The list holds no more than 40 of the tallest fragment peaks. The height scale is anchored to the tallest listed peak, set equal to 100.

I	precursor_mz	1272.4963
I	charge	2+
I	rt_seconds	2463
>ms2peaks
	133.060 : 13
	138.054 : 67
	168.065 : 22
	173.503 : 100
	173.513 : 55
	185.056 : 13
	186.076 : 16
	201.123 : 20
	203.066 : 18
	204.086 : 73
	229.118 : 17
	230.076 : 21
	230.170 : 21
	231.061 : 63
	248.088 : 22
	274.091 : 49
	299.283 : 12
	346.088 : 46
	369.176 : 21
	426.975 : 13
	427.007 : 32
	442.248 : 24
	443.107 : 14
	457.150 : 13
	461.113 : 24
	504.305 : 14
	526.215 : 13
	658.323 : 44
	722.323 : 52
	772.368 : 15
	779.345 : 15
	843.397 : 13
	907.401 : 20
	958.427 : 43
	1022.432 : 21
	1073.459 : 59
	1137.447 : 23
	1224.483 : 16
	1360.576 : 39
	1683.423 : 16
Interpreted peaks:
m/z 133.060: y1 +N
m/z 248.088: y2 +D
m/z 722.323: b4
m/z 779.345: b5 +G
m/z 907.401: b7 +GA
m/z 1022.432: b8 +D
m/z 1137.447: b9 +D
m/z 1224.483: b10 +S
m/z 230.076: y2-H2O
m/z 231.061: y2-NH3
m/z 346.088: y3-NH3
m/z 461.113: y4-NH3
m/z 442.248: b2-CH4SO
m/z 658.323: b4-CH4SO
m/z 772.368: b6-CH4SO
m/z 958.427: b8-CH4SO
m/z 1073.459: b9-CH4SO
m/z 1360.576: b12-CH4SO
m/z 230.170: whole tag
Likeliest peptide: [+229.1629]-M[+15.9949]ESEGGADDSAEEGDLLDDDDN - probable, 90%
Mods: a TMT 6/10/11-plex tag on the N-terminus and oxidation on M1
Elemental formula: C95[13C]4H151N24[15N]O51S
Calculated monoisotopic mass: 2542.9816 Da
Precursor error: -1.4 ppm
Intensity explained: 49%
Cleavages seen: 8 of 21
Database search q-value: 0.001
From protein: Heterogeneous nuclear ribonucleoproteins C1/C2 (HNRNPC, P07910)
Neutral mass: 2542.978 Da
Termini: one end was not made by the enzyme
Order not shown by the fragments: M1-E4, G6-A7, A11-D20

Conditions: Biological source: Homo sapiens. Conditions of this sample: material: pituitary tumour tissue; clinical group: non-functioning pituitary tumour; extract: TiO2 phosphopeptide enrichment; tmt channels: non-invasive/non-recurrent (126), invasive (127, 129), recurrent (130); fraction: bRPLC fraction 9. Proteolytic enzyme: trypsin. Spectra from LTQ Orbitrap, fragmentation method HCD.